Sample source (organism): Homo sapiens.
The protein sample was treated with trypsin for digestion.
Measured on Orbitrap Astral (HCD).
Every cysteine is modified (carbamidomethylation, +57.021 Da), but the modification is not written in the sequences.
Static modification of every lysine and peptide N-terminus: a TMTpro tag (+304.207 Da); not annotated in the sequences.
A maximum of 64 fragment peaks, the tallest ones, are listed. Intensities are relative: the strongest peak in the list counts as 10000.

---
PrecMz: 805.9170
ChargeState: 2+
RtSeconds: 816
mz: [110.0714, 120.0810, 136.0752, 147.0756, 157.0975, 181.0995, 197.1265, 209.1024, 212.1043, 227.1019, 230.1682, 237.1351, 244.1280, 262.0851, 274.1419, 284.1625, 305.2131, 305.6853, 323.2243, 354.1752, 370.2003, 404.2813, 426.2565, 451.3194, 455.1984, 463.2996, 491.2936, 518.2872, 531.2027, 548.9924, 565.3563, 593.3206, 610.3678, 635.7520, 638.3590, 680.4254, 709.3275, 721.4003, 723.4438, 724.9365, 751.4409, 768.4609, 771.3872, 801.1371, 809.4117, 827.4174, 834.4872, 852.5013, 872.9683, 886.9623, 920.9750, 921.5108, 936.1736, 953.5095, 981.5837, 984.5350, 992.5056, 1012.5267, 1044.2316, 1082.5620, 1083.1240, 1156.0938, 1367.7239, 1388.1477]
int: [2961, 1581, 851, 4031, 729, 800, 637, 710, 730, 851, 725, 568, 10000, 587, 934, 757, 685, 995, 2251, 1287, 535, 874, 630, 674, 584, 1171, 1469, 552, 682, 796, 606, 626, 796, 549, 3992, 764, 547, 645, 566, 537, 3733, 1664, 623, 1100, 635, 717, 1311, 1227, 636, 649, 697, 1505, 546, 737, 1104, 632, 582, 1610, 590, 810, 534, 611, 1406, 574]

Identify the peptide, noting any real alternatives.
WFLTCINQPQ
Probability: 99%

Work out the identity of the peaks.
immonium F	120.0810
y1	147.0756
y2-17	227.1019
y2	244.1280
internal TC	262.0851
whole tag	305.2131
y3-18	354.1752
a1	463.2996
b1	491.2936
a2	610.3678
b2	638.3590
a3	723.4438
b3	751.4409
b4-18	834.4872
b4	852.5013
b5	1012.5267
b8	1367.7239

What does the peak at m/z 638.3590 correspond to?
m/z 638.3590 is labelled b2, which refers to the first 2 residues (WF), charge 1+.

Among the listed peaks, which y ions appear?
y1 and y2.

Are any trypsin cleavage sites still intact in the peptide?
Zero missed sites.